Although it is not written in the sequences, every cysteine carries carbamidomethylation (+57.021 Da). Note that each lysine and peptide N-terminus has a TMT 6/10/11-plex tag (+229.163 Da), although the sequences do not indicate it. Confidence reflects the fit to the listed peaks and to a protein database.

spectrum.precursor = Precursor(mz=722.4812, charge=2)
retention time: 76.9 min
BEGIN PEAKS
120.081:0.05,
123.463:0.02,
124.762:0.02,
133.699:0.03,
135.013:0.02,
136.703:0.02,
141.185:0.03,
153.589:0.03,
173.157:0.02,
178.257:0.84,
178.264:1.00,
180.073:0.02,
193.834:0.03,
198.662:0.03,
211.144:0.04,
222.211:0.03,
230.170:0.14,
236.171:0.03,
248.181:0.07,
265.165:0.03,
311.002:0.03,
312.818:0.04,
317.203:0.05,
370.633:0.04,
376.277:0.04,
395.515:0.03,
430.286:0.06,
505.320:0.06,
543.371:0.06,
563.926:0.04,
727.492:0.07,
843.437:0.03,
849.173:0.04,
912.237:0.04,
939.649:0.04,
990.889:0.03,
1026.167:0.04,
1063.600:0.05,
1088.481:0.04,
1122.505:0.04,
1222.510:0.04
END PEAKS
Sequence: SILLALVEK
Confidence: 0.90
Mods: only the fixed ones
Calculated mass: 1442.9478 Da
Intensity explained: 15%
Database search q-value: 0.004
Peaks accounted for: 230.170 [whole tag], 317.203 [b1], 376.277 [y1], 430.286 [b2], 505.320 [y2], 543.371 [b3], 727.492 [b5], 939.649 [b7]

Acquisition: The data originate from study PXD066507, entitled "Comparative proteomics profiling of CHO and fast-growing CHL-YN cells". Species: Cricetulus griseus. Sample conditions: tmt channels: CHO-K1-IgG cells, CHL-YN-IgG cells, lung tissue (triplicates); fraction: 23. Peptides were produced with trypsin as the protease. Fragmentation: HCD; instrument: Orbitrap Fusion Lumos.